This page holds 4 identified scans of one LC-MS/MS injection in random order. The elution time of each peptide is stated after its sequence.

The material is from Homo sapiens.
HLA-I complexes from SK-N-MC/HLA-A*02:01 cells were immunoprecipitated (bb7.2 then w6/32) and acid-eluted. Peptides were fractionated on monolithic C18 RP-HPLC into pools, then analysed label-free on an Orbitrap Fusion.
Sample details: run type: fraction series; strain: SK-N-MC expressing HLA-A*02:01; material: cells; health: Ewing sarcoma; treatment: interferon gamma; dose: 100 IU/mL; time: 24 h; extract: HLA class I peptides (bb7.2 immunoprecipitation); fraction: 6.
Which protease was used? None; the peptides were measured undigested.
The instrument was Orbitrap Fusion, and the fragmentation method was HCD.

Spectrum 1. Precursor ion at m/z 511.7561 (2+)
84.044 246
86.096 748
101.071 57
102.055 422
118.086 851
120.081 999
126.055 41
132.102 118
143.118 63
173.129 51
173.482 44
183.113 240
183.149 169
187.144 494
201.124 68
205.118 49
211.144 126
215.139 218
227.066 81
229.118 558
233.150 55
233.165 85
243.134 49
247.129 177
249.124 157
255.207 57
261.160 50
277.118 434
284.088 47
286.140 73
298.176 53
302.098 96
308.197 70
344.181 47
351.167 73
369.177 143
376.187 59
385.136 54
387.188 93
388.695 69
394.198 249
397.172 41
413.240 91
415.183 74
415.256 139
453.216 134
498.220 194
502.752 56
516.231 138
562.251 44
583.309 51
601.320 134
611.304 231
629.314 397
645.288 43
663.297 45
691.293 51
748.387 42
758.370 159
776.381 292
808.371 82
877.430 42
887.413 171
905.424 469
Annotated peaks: 118.086 y1 +V, 247.129 y2 +E, 394.198 y3 +F, 808.371 y7, 215.139 b2 +TI, 344.181 b3 +E, 516.231 b5 +DG, 629.314 b6 +I, 776.381 b7 +F, 905.424 b8 +E, 229.118 y2-H2O, 376.187 y3-H2O, 498.220 b5-H2O, 611.304 b6-H2O, 758.370 b7-H2O, 887.413 b8-H2O, 187.144 a2, 601.320 a6, 748.387 a7, 877.430 a8, 502.752 precursor-H2O++, 233.165 int(IF-CO), 243.134 int(IE), 249.124 int(FE-CO), 261.160 int(IF), 277.118 int(FE), 284.088 int(EDG-H2O), 286.140 int(DGI), 302.098 int(EDG), 415.183 int(IEDG), 84.044 immonium E-H2O, 86.096 immonium L/I, 102.055 immonium E, 120.081 immonium F
Best hit: TIEDGIFEV [0.99]
Recorded at 93.3 min

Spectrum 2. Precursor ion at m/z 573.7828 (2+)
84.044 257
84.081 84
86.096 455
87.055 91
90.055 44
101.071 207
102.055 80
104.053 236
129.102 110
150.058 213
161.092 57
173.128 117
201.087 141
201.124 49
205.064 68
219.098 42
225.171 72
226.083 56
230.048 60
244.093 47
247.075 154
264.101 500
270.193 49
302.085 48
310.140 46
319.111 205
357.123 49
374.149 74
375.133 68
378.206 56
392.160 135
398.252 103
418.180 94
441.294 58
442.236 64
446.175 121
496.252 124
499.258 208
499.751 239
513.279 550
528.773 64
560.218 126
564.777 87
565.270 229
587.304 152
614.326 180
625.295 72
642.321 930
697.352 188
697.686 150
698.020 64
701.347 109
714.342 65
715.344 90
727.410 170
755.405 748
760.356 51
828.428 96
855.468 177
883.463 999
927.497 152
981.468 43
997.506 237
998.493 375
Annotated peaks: 150.058 y1 +M, 264.101 y2 +N, 392.160 y3 +Q, 270.193 b2 +RL, 398.252 b3 +Q, 513.279 b4 +D, 642.321 b5 +E, 755.405 b6 +I, 378.206 b6++, 883.463 b7 +Q, 442.236 b7++, 997.506 b8 +N, 499.258 b8++, 247.075 y2-NH3, 374.149 y3-H2O, 375.133 y3-NH3, 496.252 b4-NH3, 625.295 b5-NH3, 614.326 a5, 727.410 a6, 855.468 a7, 564.777 precursor-H2O++, 565.270 precursor-NH3++, 244.093 int(QD), 84.044 immonium E-H2O, 86.096 immonium L/I, 87.055 immonium N, 101.071 immonium Q, 102.055 immonium E, 104.053 immonium M
Best hit: RLQDEIQNM [0.99]
Recorded at 51.6 min

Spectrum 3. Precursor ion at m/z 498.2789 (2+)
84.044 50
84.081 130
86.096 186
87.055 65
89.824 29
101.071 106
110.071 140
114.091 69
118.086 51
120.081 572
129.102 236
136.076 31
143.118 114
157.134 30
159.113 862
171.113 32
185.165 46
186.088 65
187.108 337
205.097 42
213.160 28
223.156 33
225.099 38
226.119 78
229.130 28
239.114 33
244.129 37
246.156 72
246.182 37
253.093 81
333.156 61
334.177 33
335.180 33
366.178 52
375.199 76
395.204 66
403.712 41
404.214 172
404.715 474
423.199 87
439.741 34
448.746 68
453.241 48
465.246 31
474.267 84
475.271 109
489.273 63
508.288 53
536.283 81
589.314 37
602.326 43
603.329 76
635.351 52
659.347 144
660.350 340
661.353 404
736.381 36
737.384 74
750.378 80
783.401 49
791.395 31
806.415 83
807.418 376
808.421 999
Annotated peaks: 118.086 y1 +V, 246.182 y2 +K, 171.113 b2 +GL, 423.199 b4 +DH, 536.283 b5 +I, 635.351 b6 +V, 750.378 b7 +D, 439.741 b8++ +K, 808.421 y7-NH3, 404.715 y7-NH3++, 143.118 a2, 395.204 a4, 508.288 a5, 489.273 precursor-H2O++, 366.178 int(LDH), 465.246 int(DHIV), 84.081 immonium K-NH3, 86.096 immonium L/I, 110.071 immonium H
Best hit: GLDHIVDKV [0.99]
Further peaks fit a co-eluting peptide: SVFGQVERA/2 at m/z 496.76, with 187.108 b2, 246.156 y2, 334.177 b3, 375.199 y3, 474.267 y4, 602.326 y5, 659.347 y6, 806.415 y7
Recorded at 45.4 min

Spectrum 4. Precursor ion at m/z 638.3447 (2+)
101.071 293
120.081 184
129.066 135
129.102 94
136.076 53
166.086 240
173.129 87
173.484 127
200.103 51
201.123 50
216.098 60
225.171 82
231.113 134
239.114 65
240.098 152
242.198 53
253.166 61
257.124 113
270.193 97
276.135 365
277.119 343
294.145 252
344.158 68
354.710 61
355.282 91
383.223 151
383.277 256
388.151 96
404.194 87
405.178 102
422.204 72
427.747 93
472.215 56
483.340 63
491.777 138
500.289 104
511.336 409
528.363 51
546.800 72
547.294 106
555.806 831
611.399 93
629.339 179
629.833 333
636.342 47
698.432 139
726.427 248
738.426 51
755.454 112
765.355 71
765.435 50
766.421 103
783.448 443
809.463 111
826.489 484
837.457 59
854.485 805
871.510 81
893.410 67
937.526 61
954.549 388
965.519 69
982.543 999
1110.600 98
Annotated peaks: 166.086 y1 +F, 294.145 y2 +Q, 422.204 y3 +Q, 765.355 y7, 893.410 y8 +Q, 270.193 b2 +RL, 383.277 b3 +L, 511.336 b4 +Q, 726.427 b6 +QS, 783.448 b7 +G, 854.485 b8 +A, 427.747 b8++, 982.543 b9 +Q, 491.777 b9++, 1110.600 b10 +Q, 555.806 b10++, 276.135 y2-H2O, 277.119 y2-NH3, 404.194 y3-H2O, 405.178 y3-NH3, 253.166 b2-NH3, 354.710 b6-H2O++, 765.435 b7-H2O, 766.421 b7-NH3, 383.223 b7-H2O++, 837.457 b8-NH3, 965.519 b9-NH3, 546.800 b10-H2O++, 547.294 b10-NH3++, 242.198 a2, 355.282 a3, 483.340 a4, 698.432 a6, 755.454 a7, 826.489 a8, 954.549 a9, 629.339 precursor-H2O++, 629.833 precursor-NH3++, 129.066 int(GA), 200.103 int(AQ), 216.098 int(QS), 257.124 int(QQ), 344.158 int(QQS), 101.071 immonium Q, 120.081 immonium F
Best hit: RLLQQSGAQQF [0.99]
Recorded at 48.6 min